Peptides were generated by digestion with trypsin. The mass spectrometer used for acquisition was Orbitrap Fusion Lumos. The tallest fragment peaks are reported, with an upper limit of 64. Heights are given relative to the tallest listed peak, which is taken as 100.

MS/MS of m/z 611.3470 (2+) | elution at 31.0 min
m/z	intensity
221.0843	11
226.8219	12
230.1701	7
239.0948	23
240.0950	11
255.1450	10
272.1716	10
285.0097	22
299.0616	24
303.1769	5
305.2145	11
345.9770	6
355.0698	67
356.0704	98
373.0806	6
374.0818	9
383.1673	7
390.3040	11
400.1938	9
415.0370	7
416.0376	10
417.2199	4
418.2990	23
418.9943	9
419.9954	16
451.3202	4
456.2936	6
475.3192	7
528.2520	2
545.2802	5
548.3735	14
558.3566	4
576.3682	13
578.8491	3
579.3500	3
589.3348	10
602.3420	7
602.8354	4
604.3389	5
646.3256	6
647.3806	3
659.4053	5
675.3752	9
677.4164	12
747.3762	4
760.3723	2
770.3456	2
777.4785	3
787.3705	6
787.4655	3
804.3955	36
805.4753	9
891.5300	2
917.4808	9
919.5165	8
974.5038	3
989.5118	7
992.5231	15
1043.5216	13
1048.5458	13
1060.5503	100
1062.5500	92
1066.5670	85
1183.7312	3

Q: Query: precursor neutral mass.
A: The calculation (m/z − 1.00728) × 2 returns 1220.679 Da.

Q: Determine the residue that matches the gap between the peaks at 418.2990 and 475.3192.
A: It works out to 57.0202, which fits glycine (G) (residue mass 57.0215).

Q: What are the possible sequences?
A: [TMTpro]-IGTTQNQR (99%)

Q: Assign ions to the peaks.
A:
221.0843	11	?
226.8219	12	?
230.1701	7	?
239.0948	23	?
240.0950	11	?
255.1450	10	?
272.1716	10	?
285.0097	22	?
299.0616	24	?
303.1769	5	y2+
305.2145	11	intact tag
345.9770	6	?
355.0698	67	?
356.0704	98	?
373.0806	6	?
374.0818	9	?
383.1673	7	?
390.3040	11	a1+
400.1938	9	y3-NH3+
415.0370	7	?
416.0376	10	?
417.2199	4	y3+
418.2990	23	b1+
418.9943	9	?
419.9954	16	?
451.3202	4	?
456.2936	6	?
475.3192	7	b2+
528.2520	2	y4-NH3+
545.2802	5	y4+
548.3735	14	a3+
558.3566	4	b3-H2O+
576.3682	13	b3+
578.8491	3	?
579.3500	3	?
589.3348	10	?
602.3420	7	precursor-H2O++
602.8354	4	precursor-NH3++
604.3389	5	?
646.3256	6	y5+
647.3806	3	?
659.4053	5	b4-H2O+
675.3752	9	?
677.4164	12	b4+
747.3762	4	y6+
760.3723	2	?
770.3456	2	?
777.4785	3	a5+
787.3705	6	y7-NH3+
787.4655	3	b5-H2O+
804.3955	36	y7+
805.4753	9	b5+
891.5300	2	?
917.4808	9	?
919.5165	8	b6+
974.5038	3	?
989.5118	7	?
992.5231	15	?
1043.5216	13	?
1048.5458	13	?
1060.5503	100	?
1062.5500	92	?
1066.5670	85	?
1183.7312	3	?

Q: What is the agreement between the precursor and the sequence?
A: Computed m/z 611.3472, giving -0.3 ppm error.

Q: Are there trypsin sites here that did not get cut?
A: No site was missed.